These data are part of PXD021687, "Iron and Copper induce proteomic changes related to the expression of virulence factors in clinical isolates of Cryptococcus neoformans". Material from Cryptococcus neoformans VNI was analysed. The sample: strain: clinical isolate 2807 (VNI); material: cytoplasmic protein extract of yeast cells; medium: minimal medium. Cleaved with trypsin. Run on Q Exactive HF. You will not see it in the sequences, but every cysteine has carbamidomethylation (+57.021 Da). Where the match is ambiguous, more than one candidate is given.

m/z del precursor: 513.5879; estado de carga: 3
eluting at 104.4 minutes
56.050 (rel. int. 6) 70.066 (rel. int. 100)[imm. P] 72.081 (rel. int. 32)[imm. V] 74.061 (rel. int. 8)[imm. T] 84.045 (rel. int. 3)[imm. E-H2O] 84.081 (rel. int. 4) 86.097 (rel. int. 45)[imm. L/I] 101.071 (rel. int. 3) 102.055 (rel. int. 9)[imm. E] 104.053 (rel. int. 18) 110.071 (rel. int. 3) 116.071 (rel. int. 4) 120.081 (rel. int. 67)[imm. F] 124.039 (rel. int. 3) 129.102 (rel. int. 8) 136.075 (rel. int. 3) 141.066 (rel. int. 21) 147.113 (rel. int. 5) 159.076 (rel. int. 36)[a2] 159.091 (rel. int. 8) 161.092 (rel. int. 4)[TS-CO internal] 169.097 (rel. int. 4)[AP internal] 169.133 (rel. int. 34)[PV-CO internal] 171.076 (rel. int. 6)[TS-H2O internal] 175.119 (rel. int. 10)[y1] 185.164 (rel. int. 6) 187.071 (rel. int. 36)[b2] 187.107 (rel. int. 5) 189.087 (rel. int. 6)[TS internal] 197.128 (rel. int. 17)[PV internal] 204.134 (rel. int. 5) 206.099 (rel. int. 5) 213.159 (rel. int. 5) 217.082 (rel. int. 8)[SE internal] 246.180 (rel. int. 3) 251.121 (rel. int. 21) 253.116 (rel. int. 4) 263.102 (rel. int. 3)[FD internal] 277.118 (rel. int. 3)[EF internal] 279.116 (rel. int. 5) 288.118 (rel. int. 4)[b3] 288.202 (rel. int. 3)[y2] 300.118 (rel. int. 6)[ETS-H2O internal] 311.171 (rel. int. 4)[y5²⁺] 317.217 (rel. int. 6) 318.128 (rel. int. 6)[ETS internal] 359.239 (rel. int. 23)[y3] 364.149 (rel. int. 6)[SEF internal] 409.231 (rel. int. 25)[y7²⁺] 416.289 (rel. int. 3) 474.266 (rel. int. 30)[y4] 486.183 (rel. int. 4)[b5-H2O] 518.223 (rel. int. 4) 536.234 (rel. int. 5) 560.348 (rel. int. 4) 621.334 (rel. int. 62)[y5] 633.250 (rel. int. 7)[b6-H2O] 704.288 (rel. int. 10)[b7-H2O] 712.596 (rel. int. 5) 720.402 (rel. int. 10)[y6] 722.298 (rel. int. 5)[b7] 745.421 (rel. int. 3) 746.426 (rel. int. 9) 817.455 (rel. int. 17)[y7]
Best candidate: GETSEFAPVFDAIR
Confidence in the match: very strong
Formula: C69H103N17O23
Error: +0.4 ppm
Intensity explained: 78%
Bond coverage: 9 of 13
Taxon: Cryptococcus neoformans
Order taken from the database: G1-E2, S4-A7